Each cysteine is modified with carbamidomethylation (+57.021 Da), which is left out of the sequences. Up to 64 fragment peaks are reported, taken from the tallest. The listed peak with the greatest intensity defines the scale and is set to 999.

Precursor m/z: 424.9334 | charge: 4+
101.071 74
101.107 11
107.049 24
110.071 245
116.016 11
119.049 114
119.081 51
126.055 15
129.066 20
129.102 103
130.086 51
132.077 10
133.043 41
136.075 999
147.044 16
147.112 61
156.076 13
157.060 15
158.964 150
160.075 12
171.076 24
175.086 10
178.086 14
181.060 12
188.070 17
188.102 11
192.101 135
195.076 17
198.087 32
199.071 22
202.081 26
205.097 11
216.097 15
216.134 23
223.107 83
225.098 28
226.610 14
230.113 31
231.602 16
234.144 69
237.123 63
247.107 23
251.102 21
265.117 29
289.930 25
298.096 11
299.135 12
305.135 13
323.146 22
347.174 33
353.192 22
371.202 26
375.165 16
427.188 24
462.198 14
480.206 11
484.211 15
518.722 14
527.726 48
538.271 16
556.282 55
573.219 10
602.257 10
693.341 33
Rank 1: YTQSYSNCHGQHSK, secure
Chemical formula: C70H101N23O25S
Precursor mass error: -0.9 ppm
Bonds covered: 10 of 13
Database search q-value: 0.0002
Precursor neutral mass: 1695.704 Da
Stretches of unproven order: Y1-T2, Q3-S4, G10-Q11
Peak annotations: 101.07 [immonium Q], 101.11 [immonium K], 110.07 [immonium H], 129.10 [y1-H2O], 130.09 [y1-NH3], 133.04 [immonium C(cam)], 136.08 [immonium Y], 147.11 [y1], 188.10 [int. QS-CO], 198.09 [int. QS-H2O], 202.08 [int. SN], 216.10 [int. QS], 216.13 [y2-H2O], 223.11 [int. SY-CO], 225.10 [int. HS], 230.11 [int. TQ], 234.14 [y2], 237.12 [a2], 247.11 [b2-H2O], 251.10 [int. SY], 265.12 [b2], 298.10 [int. CH], 323.15 [y8^3+], 347.17 [y6^2+], 353.19 [y3-H2O], 371.20 [y3], 375.17 [b3-H2O], 427.19 [y7^2+], 462.20 [b4-H2O], 480.21 [b4], 484.21 [y8^2+], 518.72 [y9-H2O^2+], 527.73 [y9^2+], 538.27 [y5-H2O], 556.28 [y5], 693.34 [y6]

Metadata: The sample was obtained from Rattus norvegicus. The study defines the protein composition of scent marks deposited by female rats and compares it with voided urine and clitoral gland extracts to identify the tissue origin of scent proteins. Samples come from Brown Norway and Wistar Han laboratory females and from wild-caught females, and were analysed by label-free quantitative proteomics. The sample: method: nanoLC-MS/MS, data-dependent acquisition, label-free. Peptides were produced with trypsin as the protease.